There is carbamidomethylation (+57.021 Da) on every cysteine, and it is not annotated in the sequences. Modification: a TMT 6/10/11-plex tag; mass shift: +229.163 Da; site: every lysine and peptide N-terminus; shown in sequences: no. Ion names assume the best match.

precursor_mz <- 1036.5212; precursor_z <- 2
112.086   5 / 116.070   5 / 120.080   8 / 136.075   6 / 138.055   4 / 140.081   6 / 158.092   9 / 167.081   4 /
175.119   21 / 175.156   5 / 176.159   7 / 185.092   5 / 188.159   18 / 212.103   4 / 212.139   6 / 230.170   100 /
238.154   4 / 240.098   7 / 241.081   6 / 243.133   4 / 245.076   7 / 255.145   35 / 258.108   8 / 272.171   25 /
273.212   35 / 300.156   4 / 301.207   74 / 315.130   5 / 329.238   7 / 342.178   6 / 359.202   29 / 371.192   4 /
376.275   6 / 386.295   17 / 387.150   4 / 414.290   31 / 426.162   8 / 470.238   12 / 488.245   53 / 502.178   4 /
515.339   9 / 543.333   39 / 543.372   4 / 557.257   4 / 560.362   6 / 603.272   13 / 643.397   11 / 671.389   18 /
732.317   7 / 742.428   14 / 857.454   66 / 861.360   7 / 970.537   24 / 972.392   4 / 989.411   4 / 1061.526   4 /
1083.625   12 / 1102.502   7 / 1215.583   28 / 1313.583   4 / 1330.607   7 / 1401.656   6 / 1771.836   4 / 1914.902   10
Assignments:
- y1 +R, 175.119
- y2 +P, 272.171
- y3 +S, 359.202
- y4 +E, 488.245
- y5 +D, 603.272
- y6 +E, 732.317
- y7 +E, 861.360
- y8 +Q, 989.411
- y9 +L, 1102.502
- y10 +L, 1215.583
- y11 +D, 1330.607
- y12 +A, 1401.656
- y15 +IEQ, 1771.836
- b1 +A, 301.207
- b2 +I, 414.290
- b3 +E, 543.333
- b4 +Q, 671.389
- b5 +A, 742.428
- b6 +D, 857.454
- b7 +L, 970.537
- b8 +L, 1083.625
- y1-NH3, 158.092
- y2-NH3, 255.145
- y3-NH3, 342.178
- y4-H2O, 470.238
- y8-NH3, 972.392
- y11-NH3, 1313.583
- a1, 273.212
- a2, 386.295
- a3, 515.339
- a4, 643.397
- internal SP-H2O, 167.081
- internal SP, 185.092
- internal EQ-H2O, 240.098
- internal IE, 243.133
- internal ED, 245.076
- internal EQ, 258.108
- internal ADL, 300.156
- internal QAD, 315.130
- internal IEQ, 371.192
- internal QEE, 387.150
- internal QEED, 502.178
- Imm-R-NH3, 112.086
- cleaved tag, 230.170
Sequences that fit:
* AIEQADLLQEEDESPR (confident)
PTMs: only the fixed ones; Elemental formula: C84[13C]4H143N22[15N]O34; Calculated mass: 2071.0272 Da; Precursor error: +0.3 ppm; Share of listed intensity explained: 86%; Protein: AP-1 complex subunit sigma-1A (AP1S1, P61966); Neutral mass: 2071.028 Da

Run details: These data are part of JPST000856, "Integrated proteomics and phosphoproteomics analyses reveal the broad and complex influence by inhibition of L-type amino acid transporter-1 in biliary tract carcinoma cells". The sample comes from Homo sapiens. Recorded for this sample: strain: KKU-213; material: biliary tract cancer cells; extract: whole proteome. Protease: trypsin. Data acquired on Q Exactive.